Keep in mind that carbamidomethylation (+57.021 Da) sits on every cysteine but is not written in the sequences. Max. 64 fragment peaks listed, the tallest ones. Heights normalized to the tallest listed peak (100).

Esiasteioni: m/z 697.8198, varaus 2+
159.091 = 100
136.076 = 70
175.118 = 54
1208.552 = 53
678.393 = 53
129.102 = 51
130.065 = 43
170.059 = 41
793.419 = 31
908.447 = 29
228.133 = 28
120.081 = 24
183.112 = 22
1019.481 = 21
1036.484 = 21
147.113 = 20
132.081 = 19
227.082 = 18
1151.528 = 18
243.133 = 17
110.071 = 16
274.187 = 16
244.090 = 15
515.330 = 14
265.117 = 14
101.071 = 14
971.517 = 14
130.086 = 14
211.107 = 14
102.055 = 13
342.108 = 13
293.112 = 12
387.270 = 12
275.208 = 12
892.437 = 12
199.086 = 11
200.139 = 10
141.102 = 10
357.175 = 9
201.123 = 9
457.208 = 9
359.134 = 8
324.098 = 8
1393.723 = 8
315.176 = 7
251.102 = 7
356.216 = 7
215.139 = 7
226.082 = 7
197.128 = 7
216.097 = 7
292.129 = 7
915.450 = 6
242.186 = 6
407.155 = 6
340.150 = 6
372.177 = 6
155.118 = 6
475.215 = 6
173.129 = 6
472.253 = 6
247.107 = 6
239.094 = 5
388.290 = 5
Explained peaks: 101.071 imm Q; 136.076 imm Y; 159.091 imm W; 175.118 y1; 216.097 internal-DQ-CO; 244.090 internal-DQ; 274.187 y2; 292.129 internal-YQ; 359.134 b3; 387.270 y3; 407.155 internal-DYQ; 515.330 y4; 678.393 y5; 793.419 y6; 908.447 y7; 1019.481 y8-NH3; 1151.528 y9; 1208.552 y10
Proposed peptides:
1) WGDQDDYQIVR 0.99
Modified residues: none | Elemental formula: C61H87N17O21 | Monoisotopic mass: 1393.6262 Da | Mass error: -0.9 ppm | Cleavages seen: 10 of 10 | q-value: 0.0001 | Species: Schistosoma mansoni | Order taken from the database: none

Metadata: Organism of origin: Schistosoma mansoni. Sample details: material: male head; time: adult, 45 days after mouse infection; sex: male. The peptides result from digestion with trypsin.